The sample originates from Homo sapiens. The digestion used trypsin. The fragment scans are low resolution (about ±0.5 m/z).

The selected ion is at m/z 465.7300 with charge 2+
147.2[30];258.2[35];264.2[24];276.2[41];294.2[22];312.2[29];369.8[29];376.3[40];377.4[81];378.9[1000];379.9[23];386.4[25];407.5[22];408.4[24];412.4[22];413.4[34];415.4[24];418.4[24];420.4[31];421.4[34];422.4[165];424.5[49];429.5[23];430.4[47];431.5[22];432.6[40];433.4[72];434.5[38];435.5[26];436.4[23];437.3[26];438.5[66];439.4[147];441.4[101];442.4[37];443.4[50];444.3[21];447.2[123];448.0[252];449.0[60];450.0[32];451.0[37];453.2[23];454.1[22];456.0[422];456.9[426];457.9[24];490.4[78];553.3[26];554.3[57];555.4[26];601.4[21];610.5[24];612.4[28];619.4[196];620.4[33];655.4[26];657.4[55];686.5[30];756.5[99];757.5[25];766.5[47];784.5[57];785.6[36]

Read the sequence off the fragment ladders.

Taking the precursor at m/z 465.7300 with its charge of 2+, we get a neutral mass of 929.445 Da.

y ladder, starting at 19.018 for water plus a proton, read from the C-terminus:
y2 276.2: +257.2 = a gap consistent with A + W, or E + K/Q, or R + T
y3 377.4: +101.2 = T
y4 490.4: +113.0 = L/I
y5 619.4: +129.0 = E
y6 756.5: +137.1 = H
Whole peptide (MH+) minus the last y ion: 174.0 = a gap consistent with A + C, or S + S

b series, N-terminal end first, starting from the mass of a proton (1.007):
b? 312.2: +311.2 = an unassigned stretch
b? 441.4: +129.2 = E
b? 554.3: +112.9 = L/I
b? 655.4: +101.1 = T
b? 784.5: +129.1 = E
Spacing between the final b ion and MH+ minus water: 127.9 = K/Q

Sequence with mass gaps: [gap 174.0]HELTE(K/Q). L stands for leucine or isoleucine, which have the same mass.

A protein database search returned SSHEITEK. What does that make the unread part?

174.0 = SS (calculated 174.064)
Its calculated mass is 929.445 Da, and the precursor gives 929.445.

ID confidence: 99%
Assignments: 378.9 is y(6)²⁺ | 456.9 is precursor-H2O²⁺ | 619.4 is y(5) | 422.4 is y(7)²⁺ | 441.4 is b(4) | 756.5 is y(6) | 377.4 is y(3) | 490.4 is y(4) | 784.5 is b(7) | 554.3 is b(5) | 766.5 is b(7)-H2O | 276.2 is y(2) | 442.4 is b(4) isotope | 785.6 is b(7) isotope | 620.4 is y(5) isotope | 312.2 is b(3) | 555.4 is b(5) isotope | 655.4 is b(6) | 757.5 is y(6) isotope | 294.2 is b(3)-H2O | 601.4 is y(5)-H2O